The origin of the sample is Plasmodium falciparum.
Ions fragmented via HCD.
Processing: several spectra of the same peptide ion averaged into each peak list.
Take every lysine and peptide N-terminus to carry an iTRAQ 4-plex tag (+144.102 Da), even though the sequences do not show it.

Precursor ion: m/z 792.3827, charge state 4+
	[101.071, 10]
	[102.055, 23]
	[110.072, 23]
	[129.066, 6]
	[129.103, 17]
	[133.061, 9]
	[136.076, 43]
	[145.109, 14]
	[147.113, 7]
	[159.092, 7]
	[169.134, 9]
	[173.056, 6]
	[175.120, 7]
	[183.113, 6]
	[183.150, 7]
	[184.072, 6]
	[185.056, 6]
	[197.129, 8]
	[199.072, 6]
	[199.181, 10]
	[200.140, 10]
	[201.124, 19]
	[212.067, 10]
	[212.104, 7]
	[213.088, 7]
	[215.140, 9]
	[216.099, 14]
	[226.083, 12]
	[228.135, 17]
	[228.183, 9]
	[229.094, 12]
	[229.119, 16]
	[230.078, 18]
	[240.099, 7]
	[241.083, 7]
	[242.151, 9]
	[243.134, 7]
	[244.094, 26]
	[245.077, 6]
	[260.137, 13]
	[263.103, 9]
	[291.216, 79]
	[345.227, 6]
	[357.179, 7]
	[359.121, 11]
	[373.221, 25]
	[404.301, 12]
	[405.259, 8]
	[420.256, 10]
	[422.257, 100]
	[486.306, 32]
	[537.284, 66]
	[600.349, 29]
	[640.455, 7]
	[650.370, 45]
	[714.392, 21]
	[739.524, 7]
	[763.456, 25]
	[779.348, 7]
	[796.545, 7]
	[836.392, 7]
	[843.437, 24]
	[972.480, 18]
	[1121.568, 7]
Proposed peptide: DILNNEEQDNNNIFDIDNELIDMK, confident, 99%
Modifications: only the fixed ones; Calculated monoisotopic mass: 3165.5016 Da; Bonds covered: 13 of 23; Residues whose order the peaks leave open: Q8-I16, D17-E19
Fragment annotation: 101.071 -> immonium Q, 102.055 -> immonium E, 145.109 -> whole tag, 200.140 -> int. LN-28, 201.124 -> int. DI-28, 215.140 -> int. EL-28, 216.099 -> int. NE-28, 226.083 -> int. NE-18, 228.135 -> int. LN, 229.094 -> int. NN, 229.119 -> int. DI, 230.078 -> int. DN, 243.134 -> int. EL, 244.094 -> int. NE, 260.137 -> b1, 263.103 -> int. FD, 291.216 -> y1, 345.227 -> a2, 357.179 -> int. NEL, 359.121 -> int. DNE, 373.221 -> b2, 422.257 -> y2, 486.306 -> b3, 537.284 -> y3, 600.349 -> b4, 650.370 -> y4, 714.392 -> b5, 763.456 -> y5, 843.437 -> b6, 972.480 -> b7, 1121.568 -> y8